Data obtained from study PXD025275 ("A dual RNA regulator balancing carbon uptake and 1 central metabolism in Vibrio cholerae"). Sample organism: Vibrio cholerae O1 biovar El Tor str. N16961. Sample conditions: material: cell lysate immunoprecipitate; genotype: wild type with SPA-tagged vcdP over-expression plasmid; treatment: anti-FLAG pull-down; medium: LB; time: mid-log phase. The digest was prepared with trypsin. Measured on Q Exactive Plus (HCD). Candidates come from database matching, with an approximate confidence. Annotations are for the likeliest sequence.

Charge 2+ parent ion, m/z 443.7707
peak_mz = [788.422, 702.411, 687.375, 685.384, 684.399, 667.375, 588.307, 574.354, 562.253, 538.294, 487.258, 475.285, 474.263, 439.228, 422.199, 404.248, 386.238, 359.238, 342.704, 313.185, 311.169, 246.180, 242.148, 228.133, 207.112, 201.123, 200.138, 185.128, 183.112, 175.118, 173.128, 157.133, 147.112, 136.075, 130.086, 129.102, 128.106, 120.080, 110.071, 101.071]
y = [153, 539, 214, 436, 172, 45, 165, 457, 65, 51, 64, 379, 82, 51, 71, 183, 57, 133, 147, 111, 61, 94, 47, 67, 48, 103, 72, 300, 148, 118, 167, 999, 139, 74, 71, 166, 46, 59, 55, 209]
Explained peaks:
y1 +K: 147.112
y2 +V: 246.180
y4 +GT: 404.248
y5 +A: 475.285
y6 +V: 574.354
y7 +Q: 702.411
b2 +AI: 185.128
b3 +Q: 313.185
y1-H2O: 129.102
y1-NH3: 130.086
y4-H2O: 386.238
y7-H2O: 684.399
y7-NH3: 685.384
y7-H2O^2+: 342.704
a2: 157.133
int. TV-CO: 173.128
int. TV-H2O: 183.112
int. QV-CO: 200.138
int. TV: 201.123
int. QV: 228.133
int. IQ: 242.148
immonium Q: 101.071
Interpretation: AIQVAGTVK - 0.99
PTMs: none
Chemical formula: C39H71N11O12
Share of listed intensity explained: 76%
Bonds covered: 6 of 8
From protein: Peptide chain release factor 3 (prfC, Q9KU64)
Species: Vibrio cholerae